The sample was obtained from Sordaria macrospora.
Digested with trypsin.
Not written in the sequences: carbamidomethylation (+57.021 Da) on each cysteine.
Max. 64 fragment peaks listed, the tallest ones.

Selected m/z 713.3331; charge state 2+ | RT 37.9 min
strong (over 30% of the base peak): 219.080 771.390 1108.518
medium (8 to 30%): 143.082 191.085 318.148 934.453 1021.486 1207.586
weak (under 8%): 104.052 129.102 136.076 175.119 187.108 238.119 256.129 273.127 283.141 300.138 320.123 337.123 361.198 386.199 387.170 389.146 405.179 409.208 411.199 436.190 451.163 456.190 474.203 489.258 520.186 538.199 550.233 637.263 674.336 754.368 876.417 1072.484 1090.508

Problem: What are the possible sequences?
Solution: SMVSSYPGQQWR
Assignment confidence: 99%

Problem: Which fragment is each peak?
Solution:
y6: 771.390
y9: 1108.518
b2: 219.080
a2: 191.085
y8: 1021.486
y7: 934.453
y10: 1207.586
b3: 318.148
y5: 674.336
y6-NH3: 754.368
immonium Y: 136.076
internal VS: 187.108
y1: 175.119
b4-H2O: 387.170
y3: 489.258
y6 2+: 386.199
b5-H2O: 474.203
immonium M: 104.052
y2: 361.198
internal PGQQ: 411.199
b4: 405.179
y9-H2O: 1090.508
b3-H2O: 300.138
b6-H2O: 637.263
internal PGQ: 283.141

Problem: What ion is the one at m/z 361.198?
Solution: m/z 361.198 is assigned as y2, that is, the last 2 residues (WR), charge 1+.

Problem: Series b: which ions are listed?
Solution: b2, b3 and b4.

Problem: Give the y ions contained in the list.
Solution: y1, y2, y3, y5, y6, y7, y8, y9 and y10.

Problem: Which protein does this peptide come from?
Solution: Peptidase S8/S53 domain-containing protein (SMACR_00009, A0A8S8ZDY1), residues 670 to 681.